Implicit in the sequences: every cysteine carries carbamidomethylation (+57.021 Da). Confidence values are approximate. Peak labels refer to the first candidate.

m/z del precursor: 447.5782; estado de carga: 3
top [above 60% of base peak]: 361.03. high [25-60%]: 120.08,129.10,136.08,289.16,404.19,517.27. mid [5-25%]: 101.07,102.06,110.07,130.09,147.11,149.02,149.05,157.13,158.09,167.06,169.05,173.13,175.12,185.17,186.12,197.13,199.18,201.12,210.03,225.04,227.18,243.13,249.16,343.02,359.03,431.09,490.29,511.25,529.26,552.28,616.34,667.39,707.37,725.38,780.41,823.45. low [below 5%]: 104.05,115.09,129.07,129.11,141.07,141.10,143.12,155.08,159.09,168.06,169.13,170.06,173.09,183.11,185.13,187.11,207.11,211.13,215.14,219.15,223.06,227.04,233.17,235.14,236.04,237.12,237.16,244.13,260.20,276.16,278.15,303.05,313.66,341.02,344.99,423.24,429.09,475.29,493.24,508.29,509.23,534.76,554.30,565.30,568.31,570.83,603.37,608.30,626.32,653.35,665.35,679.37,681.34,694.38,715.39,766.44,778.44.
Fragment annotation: 102.06 [a1]; 129.11 [R immonium]; 158.09 [y1-NH3]; 175.12 [y1]; 289.16 [y3]; 313.66 [b6 2+]; 404.19 [y4]; 511.25 [b5-H2O]; 517.27 [y5]; 529.26 [b5]; 608.30 [b6-H2O]; 616.34 [y6]; 626.32 [b6]; 707.37 [b7-H2O]; 725.38 [b7]
Suggested sequence: EGDKVPVVLDGGR
Est. probability: 0.99
Modified residues: none; Molecular formula: C57H97N17O20; Backbone bonds with an ion: 7 of 12; Observed mass: 1339.713 Da

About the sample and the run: Conditions of this sample: organism: human gut metagenome; material: feces; clinical group: healthy; extract: protein fraction from sequential DNA/RNA/protein extraction, in-gel tryptic digest. The digest was prepared with trypsin. Data acquired on Q Exactive HF.